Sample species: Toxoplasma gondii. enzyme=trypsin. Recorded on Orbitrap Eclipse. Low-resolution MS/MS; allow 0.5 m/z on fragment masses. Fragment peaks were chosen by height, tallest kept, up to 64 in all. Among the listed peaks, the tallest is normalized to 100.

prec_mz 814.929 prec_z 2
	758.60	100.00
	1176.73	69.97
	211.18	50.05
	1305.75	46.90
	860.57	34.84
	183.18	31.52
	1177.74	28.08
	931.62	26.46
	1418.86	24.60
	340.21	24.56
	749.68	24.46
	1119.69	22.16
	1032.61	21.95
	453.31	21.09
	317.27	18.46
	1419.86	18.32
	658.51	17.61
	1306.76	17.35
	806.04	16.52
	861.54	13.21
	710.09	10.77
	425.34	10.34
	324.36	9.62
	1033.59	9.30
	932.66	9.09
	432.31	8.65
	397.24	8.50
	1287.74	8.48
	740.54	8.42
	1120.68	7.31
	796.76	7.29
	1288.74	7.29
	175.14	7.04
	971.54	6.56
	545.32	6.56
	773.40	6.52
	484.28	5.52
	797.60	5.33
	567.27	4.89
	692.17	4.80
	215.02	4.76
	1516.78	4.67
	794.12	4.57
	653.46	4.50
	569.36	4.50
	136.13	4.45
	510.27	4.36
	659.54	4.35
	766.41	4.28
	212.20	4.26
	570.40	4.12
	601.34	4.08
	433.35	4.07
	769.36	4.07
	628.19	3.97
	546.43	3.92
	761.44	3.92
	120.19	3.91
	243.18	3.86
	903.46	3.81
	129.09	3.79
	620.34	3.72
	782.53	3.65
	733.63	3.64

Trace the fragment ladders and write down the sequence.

The neutral mass calculated from the precursor m/z 814.929 and charge 2+ is 1627.843 Da.

Here is the y series, read from the C-terminus and starting from water plus a proton (19.018):
y1 175.14: +156.12 = R
y3 317.27: +142.13 = perhaps A + A
y4 432.31: +115.04 = D
y5 545.32: +113.01 = L/I
y6 658.51: +113.19 = L/I
y7 773.40: +114.89 = D
y8 860.57: +87.17 = S
y9 931.62: +71.05 = A
y10 1032.61: +100.99 = T
y11 1119.69: +87.08 = S
y12 1176.73: +57.04 = G
y13 1305.75: +129.02 = E
y14 1418.86: +113.11 = L/I
Whole peptide (MH+) minus the last y ion: 209.99 = tentatively L/I + P, order unknown

b ions in order from the N-terminus, measured from a proton (1.007):
b2 211.18: +210.17 = tentatively L/I + P, order unknown
b3 324.36: +113.18 = L/I
b4 453.31: +128.95 = E
b5 510.27: +56.96 = G
b(n) 971.54: +461.27 = a gap of unknown composition

Reading, N- to C-terminus: [210.17 Da]LEGSTASDLLD[142.13 Da]R (unresolved stretches are given as masses). L = Leu or Ile.

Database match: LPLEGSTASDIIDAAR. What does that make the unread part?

The gap of 210.17 is LP, calculated 210.137.
The gap of 142.13 is AA, calculated 142.074.
Peptide mass: 1627.842 Da (calculated).

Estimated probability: 99%
Fragment assignments: 758.60 (y15++); 1176.73 (y12); 211.18 (b2); 1305.75 (y13); 860.57 (y8); 183.18 (a2); 1177.74 (y12 isotope); 931.62 (y9); 1418.86 (y14); 749.68 (y15-H2O++); 1119.69 (y11); 1032.61 (y10); 453.31 (b4); 317.27 (y3); 1419.86 (y14 isotope); 658.51 (y6); 1306.76 (y13 isotope); 806.04 (parent-H2O++); 861.54 (y8 isotope); 710.09 (y14++); 425.34 (a4); 324.36 (b3); 1033.59 (y10 isotope); 932.66 (y9 isotope); 432.31 (y4); 1287.74 (y13-H2O); 1120.68 (y11 isotope); 175.14 (y1); 971.54 (b10); 545.32 (y5); 773.40 (y7); 653.46 (y13++); 569.36 (a6); 510.27 (b5); 659.54 (y6 isotope)